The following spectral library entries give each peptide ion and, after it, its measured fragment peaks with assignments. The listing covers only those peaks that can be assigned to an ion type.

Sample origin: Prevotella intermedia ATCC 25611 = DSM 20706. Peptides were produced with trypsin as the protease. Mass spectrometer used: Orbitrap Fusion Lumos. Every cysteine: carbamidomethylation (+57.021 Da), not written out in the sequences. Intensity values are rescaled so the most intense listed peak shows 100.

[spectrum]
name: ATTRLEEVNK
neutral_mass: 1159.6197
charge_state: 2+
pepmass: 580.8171
| m/z | Abundance | assignment |
| ----- | ----- | ----- |
| 1014.520 | 35 | b9+ |
| 986.526 | 6 | a9+ |
| 971.513 | 6 | y8-NH3+ |
| 900.478 | 54 | b8+ |
| 872.482 | 21 | a8+ |
| 801.409 | 95 | b7+ |
| 773.413 | 14 | a7+ |
| 672.368 | 20 | b6+ |
| 572.307 | 18 | prec-NH3++ |
| 571.812 | 15 | prec-H2O++ |
| 489.266 | 6 | y4+ |
| 360.223 | 9 | y3+ |
| 261.155 | 69 | y2+ |
| 244.129 | 31 | y2-NH3+ |
| 243.145 | 7 | y2-H2O+ |
| 173.092 | 7 | b2+ |
| 147.112 | 48 | y1+ |
| 145.097 | 6 | a2+ |
| 130.086 | 19 | y1-NH3+ |
| 129.102 | 100 | y1-H2O+ |
| 87.055 | 6 | imm(N) |
| 84.080 | 15 | imm(K-NH3) |
Match confidence: 0.99

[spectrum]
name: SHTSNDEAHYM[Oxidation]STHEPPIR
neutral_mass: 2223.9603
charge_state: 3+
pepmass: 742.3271
| m/z | Abundance | assignment |
| ----- | ----- | ----- |
| 1246.583 | 7 | y10+ |
| 1182.584 | 16 | y10-CH4SO+ |
| 1083.522 | 8 | y9+ |
| 1019.523 | 19 | y9-CH4SO+ |
| 1000.938 | 23 | y17++ |
| 992.432 | 7 | y17-NH3++ |
| 991.930 | 5 | y17-H2O++ |
| 968.939 | 26 | y17-CH4SO++ |
| 950.415 | 16 | y16++ |
| 936.486 | 15 | y8+ |
| 918.416 | 12 | y16-CH4SO++ |
| 849.453 | 6 | y7+ |
| 842.324 | 6 | b8+ |
| 792.365 | 5 | y13++ |
| 748.407 | 13 | y6+ |
| 736.322 | 12 | prec-H2O+++ |
| 727.844 | 6 | y12++ |
| 720.990 | 5 | prec-CH4SO+++ |
| 692.323 | 13 | y11++ |
| 660.328 | 6 | y11-CH4SO++ |
| 611.350 | 9 | y5+ |
| 490.196 | 7 | b9++ |
| 482.308 | 74 | y4+ |
| 465.281 | 5 | y4-NH3+ |
| 326.146 | 16 | b3+ |
| 308.135 | 5 | b3-H2O+ |
| 239.114 | 5 | HT internal |
| 225.098 | 100 | b2+ |
| 197.103 | 13 | a2+ |
| 175.118 | 12 | y1+ |
| 110.071 | 19 | imm(H) |
Match confidence: 0.99

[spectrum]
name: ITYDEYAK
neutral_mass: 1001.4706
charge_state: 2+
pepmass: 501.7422
| m/z | Abundance | assignment |
| ----- | ----- | ----- |
| 889.393 | 42 | y7+ |
| 788.346 | 47 | y6+ |
| 625.282 | 16 | y5+ |
| 571.204 | 4 | YDEY internal |
| 510.256 | 15 | y4+ |
| 509.188 | 5 | TYDE internal |
| 492.246 | 4 | y4-H2O+ |
| 479.177 | 4 | DEYA internal |
| 408.140 | 16 | YDE internal |
| 381.213 | 13 | y3+ |
| 380.145 | 5 | TYD internal |
| 279.098 | 7 | YD internal |
| 265.118 | 4 | TY internal |
| 245.077 | 5 | DE internal |
| 237.123 | 12 | TY-CO internal |
| 218.150 | 15 | y2+ |
| 215.139 | 15 | b2+ |
| 200.139 | 4 | y2-H2O+ |
| 197.128 | 5 | b2-H2O+ |
| 187.144 | 38 | a2+ |
| 147.113 | 14 | y1+ |
| 136.076 | 20 | imm(Y) |
| 130.086 | 8 | y1-NH3+ |
| 129.102 | 46 | y1-H2O+ |
| 86.096 | 100 | imm(L/I) |
| 84.080 | 13 | imm(K-NH3) |
Match confidence: 0.99

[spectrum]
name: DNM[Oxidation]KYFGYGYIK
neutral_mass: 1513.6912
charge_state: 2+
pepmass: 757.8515
| m/z | Abundance | assignment |
| ----- | ----- | ----- |
| 1138.591 | 13 | y9+ |
| 1010.498 | 42 | y8+ |
| 847.436 | 30 | y7+ |
| 725.852 | 26 | prec-CH4SO++ |
| 700.367 | 30 | y6+ |
| 604.274 | 10 | b5-CH4SO+ |
| 377.112 | 11 | b3+ |
| 276.137 | 10 | M[Oxidation]K internal |
| 260.197 | 17 | y2+ |
| 230.077 | 14 | b2+ |
| 147.113 | 34 | y1+ |
| 136.075 | 72 | imm(Y) |
| 130.086 | 23 | y1-NH3+ |
| 129.102 | 100 | y1-H2O+ |
| 120.080 | 33 | imm(F) |
Match confidence: 0.99